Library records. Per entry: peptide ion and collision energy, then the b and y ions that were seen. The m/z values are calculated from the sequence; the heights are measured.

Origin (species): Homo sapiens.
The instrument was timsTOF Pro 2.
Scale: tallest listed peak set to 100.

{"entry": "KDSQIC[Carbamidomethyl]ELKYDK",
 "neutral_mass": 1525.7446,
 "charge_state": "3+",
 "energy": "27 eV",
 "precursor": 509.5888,
 "m_z": [1068.539, 955.455, 795.425, 732.334, 690.827, 666.382, 642.319, 598.803, 572.304, 553.298, 534.773, 478.231, 459.220, 425.203, 333.695, 286.656, 244.129],
 "height": [26, 54, 50, 23, 31, 23, 29, 61, 24, 47, 86, 59, 100, 26, 99, 49, 42],
 "assignment": ["y8", "y7", "y6", "b6", "b11 2+", "y5", "y10 2+", "y9 2+", "b5", "y4", "y8 2+", "y7 2+", "b4", "y3", "y5 2+", "b5 2+", "b2"]}

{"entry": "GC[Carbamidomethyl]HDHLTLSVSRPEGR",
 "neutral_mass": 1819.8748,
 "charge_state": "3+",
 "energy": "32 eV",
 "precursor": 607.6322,
 "m_z": [1101.601, 821.336, 802.419, 733.889, 720.288, 676.376, 607.846, 607.204, 604.280, 551.304, 470.145, 458.236, 444.238, 355.118, 232.140],
 "height": [27, 7, 33, 17, 15, 9, 100, 49, 26, 31, 45, 53, 15, 46, 20],
 "assignment": ["y10", "b7", "y14 2+", "y13 2+", "b6", "y12 2+", "y11 2+", "b5", "b11 2+", "y10 2+", "b4", "y4", "y8 2+", "b3", "y2"]}

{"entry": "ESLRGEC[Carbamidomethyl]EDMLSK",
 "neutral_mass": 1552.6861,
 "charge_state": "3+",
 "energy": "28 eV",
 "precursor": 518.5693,
 "m_z": [1011.412, 961.404, 882.370, 722.339, 712.829, 672.331, 669.313, 612.771, 593.296, 543.289, 534.720, 486.267, 481.206, 478.269, 441.688, 347.229, 234.145],
 "height": [24, 28, 86, 76, 63, 43, 13, 13, 100, 29, 64, 68, 49, 36, 55, 61, 67],
 "assignment": ["y8", "b8", "y7", "y6", "y12 2+", "b6", "y11 2+", "y10 2+", "y5", "b5", "y9 2+", "b4", "b8 2+", "y4", "y7 2+", "y3", "y2"]}

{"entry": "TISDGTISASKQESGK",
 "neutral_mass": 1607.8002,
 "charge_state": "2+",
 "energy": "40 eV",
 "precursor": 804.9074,
 "m_z": [1394.676, 1318.649, 1307.644, 1192.617, 1189.606, 1135.595, 1034.548, 921.464, 846.420, 834.432, 775.383, 763.394, 676.362, 548.267, 474.219, 420.209, 417.198, 291.166],
 "height": [48, 13, 26, 60, 62, 33, 12, 34, 26, 100, 36, 36, 14, 79, 47, 60, 61, 38],
 "assignment": ["y14", "b13", "y13", "y12", "b12", "y11", "y10", "y9", "b9", "y8", "b8", "y7", "y6", "y5", "b5", "y4", "b4", "y3"]}

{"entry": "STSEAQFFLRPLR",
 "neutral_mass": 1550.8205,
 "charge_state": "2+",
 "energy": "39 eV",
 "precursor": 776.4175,
 "m_z": [1377.716, 1167.579, 1147.673, 948.578, 751.326, 604.257, 541.357, 476.199, 405.162, 385.256],
 "height": [9, 9, 18, 21, 8, 52, 50, 100, 8, 79],
 "assignment": ["b12", "b10", "y9", "y7", "b7", "b6", "y4", "b5", "b4", "y3"]}

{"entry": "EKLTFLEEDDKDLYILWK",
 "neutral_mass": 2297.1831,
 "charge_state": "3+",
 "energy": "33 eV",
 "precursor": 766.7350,
 "m_z": [1437.726, 1348.663, 1220.568, 1105.541, 1085.078, 1078.630, 1021.030, 990.514, 964.488, 950.535, 913.964, 840.430, 783.888, 732.429, 732.349, 722.424, 719.367, 654.845, 619.345, 597.332, 559.360, 539.818, 472.277, 446.276, 371.229, 333.192],
 "height": [49, 56, 12, 36, 28, 12, 87, 15, 76, 11, 36, 38, 61, 49, 38, 26, 33, 23, 31, 100, 41, 63, 100, 26, 55, 61],
 "assignment": ["y11", "b11", "b10", "b9", "y17 2+", "y8", "y16 2+", "b8", "y15 2+", "y7", "y14 2+", "y13 2+", "y12 2+", "b6", "b12 2+", "y5", "y11 2+", "y10 2+", "b5", "y9 2+", "y4", "y8 2+", "b4", "y3", "b3", "y2"]}

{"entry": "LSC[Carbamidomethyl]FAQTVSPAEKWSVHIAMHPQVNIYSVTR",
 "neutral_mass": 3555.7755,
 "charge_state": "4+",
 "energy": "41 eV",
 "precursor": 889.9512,
 "m_z": [1515.774, 1375.216, 1325.682, 1313.696, 1282.166, 1198.121, 1191.080, 1176.637, 1133.599, 1091.519, 1079.584, 1069.552, 1057.030, 1021.512, 976.512, 951.526, 932.996, 907.434, 883.462, 852.457, 758.390, 707.318, 657.352, 625.330, 588.822, 579.260, 508.222, 361.154, 276.167, 201.123],
 "height": [9, 11, 56, 9, 24, 22, 60, 9, 78, 27, 9, 21, 33, 36, 42, 9, 24, 35, 100, 35, 38, 86, 9, 48, 62, 41, 43, 37, 25, 67],
 "assignment": ["y13", "y24 2+", "y23 2+", "y11", "y22 2+", "y20 2+", "b21 2+", "y10", "y19 2+", "b10", "y9", "y18 2+", "b19 2+", "b18 2+", "y17 2+", "y8", "y16 2+", "b8", "y15 2+", "y7", "y13 2+", "b6", "y11 2+", "y5", "y10 2+", "b5", "b4", "b3", "y2", "b2"]}

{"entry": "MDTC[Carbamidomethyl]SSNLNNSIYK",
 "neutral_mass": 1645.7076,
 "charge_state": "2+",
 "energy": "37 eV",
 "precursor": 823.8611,
 "m_z": [1515.674, 1400.647, 1337.546, 1299.600, 1139.569, 1137.430, 1052.537, 1023.387, 965.505, 909.344, 851.462, 796.260, 738.378, 624.335, 595.185, 510.292, 508.153, 423.260, 348.122, 310.176, 247.075],
 "height": [25, 23, 23, 34, 100, 12, 10, 9, 50, 19, 24, 20, 59, 43, 19, 89, 22, 49, 49, 9, 23],
 "assignment": ["y13", "y12", "b12", "y11", "y10", "b10", "y9", "b9", "y8", "b8", "y7", "b7", "y6", "y5", "b5", "y4", "b4", "y3", "b3", "y2", "b2"]}

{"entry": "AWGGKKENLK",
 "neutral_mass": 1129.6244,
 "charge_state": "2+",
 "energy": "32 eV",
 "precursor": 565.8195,
 "m_z": [984.526, 873.515, 816.494, 759.472, 757.399, 631.377, 628.357, 503.282, 374.240, 372.167, 315.145, 258.124],
 "height": [46, 100, 62, 10, 29, 60, 19, 69, 16, 62, 63, 8],
 "assignment": ["b9", "y8", "y7", "y6", "b7", "y5", "b6", "y4", "y3", "b4", "b3", "b2"]}

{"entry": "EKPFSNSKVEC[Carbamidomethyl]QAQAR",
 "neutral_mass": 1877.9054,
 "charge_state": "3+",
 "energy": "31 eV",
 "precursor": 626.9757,
 "m_z": [1176.579, 1089.547, 961.452, 862.384, 811.391, 790.373, 762.865, 733.341, 689.331, 645.815, 588.793, 445.252],
 "height": [71, 17, 15, 85, 39, 73, 95, 41, 17, 100, 15, 17],
 "assignment": ["y10", "y9", "y8", "y7", "y14 2+", "b7", "y13 2+", "y6", "y12 2+", "y11 2+", "y10 2+", "y4"]}

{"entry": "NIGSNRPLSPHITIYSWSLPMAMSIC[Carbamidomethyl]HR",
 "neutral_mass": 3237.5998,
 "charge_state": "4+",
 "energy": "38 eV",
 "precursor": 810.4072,
 "m_z": [1500.828, 1327.665, 1302.612, 1286.696, 1250.619, 1218.628, 1215.579, 1183.110, 1117.589, 1102.495, 1069.063, 1036.553, 1012.521, 1005.443, 976.963, 969.005, 939.501, 926.439, 875.965, 874.402, 869.897, 832.449, 803.365, 750.918, 694.376, 672.325, 651.809, 643.852, 642.332, 608.293, 587.310, 585.293, 551.751, 518.780, 503.225, 486.231, 472.209, 437.705, 402.186, 370.196, 336.666, 321.670, 312.178],
 "height": [5, 13, 13, 11, 18, 12, 9, 9, 9, 37, 8, 9, 12, 29, 9, 13, 4, 18, 3, 33, 9, 12, 30, 27, 47, 31, 14, 24, 19, 13, 49, 16, 100, 26, 10, 14, 26, 33, 19, 11, 31, 10, 36],
 "assignment": ["b14", "b24 2+", "y11", "b12", "y21 2+", "b22 2+", "y10", "b21 2+", "b20 2+", "y9", "b19 2+", "b10", "b18 2+", "y8", "y16 2+", "b17 2+", "b9", "y15 2+", "b16 2+", "y7", "y14 2+", "b15 2+", "y6", "b14 2+", "b13 2+", "y5", "y11 2+", "b12 2+", "b6", "y10 2+", "b11 2+", "y4", "y9 2+", "b10 2+", "y8 2+", "b5", "y3", "y7 2+", "y6 2+", "b7 2+", "y5 2+", "b6 2+", "y2"]}